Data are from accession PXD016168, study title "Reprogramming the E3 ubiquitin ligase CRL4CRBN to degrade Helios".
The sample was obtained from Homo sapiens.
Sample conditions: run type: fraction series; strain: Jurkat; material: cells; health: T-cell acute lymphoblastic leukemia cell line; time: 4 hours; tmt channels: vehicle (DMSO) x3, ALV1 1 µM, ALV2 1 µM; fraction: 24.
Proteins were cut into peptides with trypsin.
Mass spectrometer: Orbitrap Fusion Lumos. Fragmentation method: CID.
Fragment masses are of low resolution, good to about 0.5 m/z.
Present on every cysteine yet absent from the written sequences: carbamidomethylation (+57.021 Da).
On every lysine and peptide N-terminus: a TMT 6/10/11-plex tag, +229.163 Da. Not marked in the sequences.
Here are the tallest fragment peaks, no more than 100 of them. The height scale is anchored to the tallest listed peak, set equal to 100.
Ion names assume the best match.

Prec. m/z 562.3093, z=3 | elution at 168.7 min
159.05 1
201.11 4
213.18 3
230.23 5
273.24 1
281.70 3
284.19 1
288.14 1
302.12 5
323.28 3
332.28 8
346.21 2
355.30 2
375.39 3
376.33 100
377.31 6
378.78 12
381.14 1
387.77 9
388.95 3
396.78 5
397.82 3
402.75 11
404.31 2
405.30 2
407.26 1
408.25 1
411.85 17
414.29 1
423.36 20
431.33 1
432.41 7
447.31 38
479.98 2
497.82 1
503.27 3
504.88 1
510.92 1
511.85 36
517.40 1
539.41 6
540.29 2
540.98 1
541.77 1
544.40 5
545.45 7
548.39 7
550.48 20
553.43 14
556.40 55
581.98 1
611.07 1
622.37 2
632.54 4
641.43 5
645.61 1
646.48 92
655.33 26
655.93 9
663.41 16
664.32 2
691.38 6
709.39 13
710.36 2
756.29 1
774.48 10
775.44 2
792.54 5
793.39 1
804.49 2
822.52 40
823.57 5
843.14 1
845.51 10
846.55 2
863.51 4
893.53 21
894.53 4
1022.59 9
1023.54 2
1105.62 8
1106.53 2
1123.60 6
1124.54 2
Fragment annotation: 376.33 -> y1 +K, 281.70 -> y2 2+ +W, 663.41 -> y3 +T, 332.28 -> y3 2+, 792.54 -> y4 +E, 396.78 -> y4 2+, 863.51 -> y5 +A, 432.41 -> y5 2+, 622.37 -> b3 +MFN, 709.39 -> b4 +S, 822.52 -> b5 +I, 411.85 -> b5 2+, 893.53 -> b6 +A, 447.31 -> b6 2+, 1022.59 -> b7 +E, 511.85 -> b7 2+, 1123.60 -> b8 +T, 655.33 -> b9 2+ +W, 544.40 -> y2-H2O, 545.45 -> y2-NH3, 774.48 -> y4-H2O, 845.51 -> y5-H2O, 423.36 -> y5-H2O 2+, 691.38 -> b4-H2O, 804.49 -> b5-H2O, 402.75 -> b5-H2O 2+, 1105.62 -> b8-H2O, 553.43 -> b8-H2O 2+, 646.48 -> b9-H2O 2+, 556.40 -> p-H2O 3+, 377.31 -> y1 iso1, 664.32 -> y3 iso1, 710.36 -> b4 iso1, 775.44 -> y4-H2O iso1, 793.39 -> y4 iso1, 823.57 -> b5 iso1, 846.55 -> y5-H2O iso1, 894.53 -> b6 iso1, 1023.54 -> b7 iso1, 1106.53 -> b8-H2O iso1, 1124.54 -> b8 iso1
Putative peptide: MFNSIAETWK (0.99)
Molecular formula: C72[13C]8H123N15[15N]2O20S
Theoretical neutral mass: 1683.9060 Da
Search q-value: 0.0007
Protein: Protein FAN (NSMAF, Q92636)
Position in protein: 424-433
Taxon: Homo sapiens
Measured neutral mass: 1683.906 Da